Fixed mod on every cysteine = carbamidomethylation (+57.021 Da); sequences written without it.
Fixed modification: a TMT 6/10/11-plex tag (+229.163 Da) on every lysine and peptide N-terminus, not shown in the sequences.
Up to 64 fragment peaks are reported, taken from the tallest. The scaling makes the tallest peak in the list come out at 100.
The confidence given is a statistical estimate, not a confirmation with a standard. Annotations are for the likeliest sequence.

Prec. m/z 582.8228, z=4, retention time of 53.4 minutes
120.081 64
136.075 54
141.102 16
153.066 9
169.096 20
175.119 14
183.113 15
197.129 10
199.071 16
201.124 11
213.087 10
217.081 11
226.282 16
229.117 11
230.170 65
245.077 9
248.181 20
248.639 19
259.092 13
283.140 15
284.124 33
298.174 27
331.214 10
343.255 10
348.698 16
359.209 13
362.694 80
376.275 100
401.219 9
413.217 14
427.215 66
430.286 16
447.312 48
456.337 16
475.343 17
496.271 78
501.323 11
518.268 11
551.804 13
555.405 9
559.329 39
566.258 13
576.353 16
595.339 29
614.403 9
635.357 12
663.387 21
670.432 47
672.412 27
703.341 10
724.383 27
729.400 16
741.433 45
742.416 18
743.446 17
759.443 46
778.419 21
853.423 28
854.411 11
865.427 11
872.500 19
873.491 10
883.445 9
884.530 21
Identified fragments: 230.170 (whole tag), 283.140 (internal-PAN), 284.124 (internal-PAD), 298.174 (internal-SIP), 331.214 (b1), 376.275 (y1), 430.286 (b2), 447.312 (y2), 559.329 (b3), 566.258 (internal-PADPAN), 576.353 (y3), 663.387 (y4), 672.412 (b4), 741.433 (b5-H2O), 759.443 (b5), 778.419 (y5), 873.491 (y6-H2O)
Putative peptide: TVELSIPADPANLDSEAK
How sure: 0.99
Alternative assignments: none close
Theoretical neutral mass: 2327.2626 Da
Matched intensity: 36%
Bonds covered: 10 of 17
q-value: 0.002
Species: Homo sapiens
Precursor neutral mass: 2327.262 Da
Order not fixed by the main ion series: I6-L13

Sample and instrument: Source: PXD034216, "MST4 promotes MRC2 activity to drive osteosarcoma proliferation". Sample organism: Homo sapiens. The protein sample was treated with trypsin for digestion. Instrument: Orbitrap Fusion, HCD.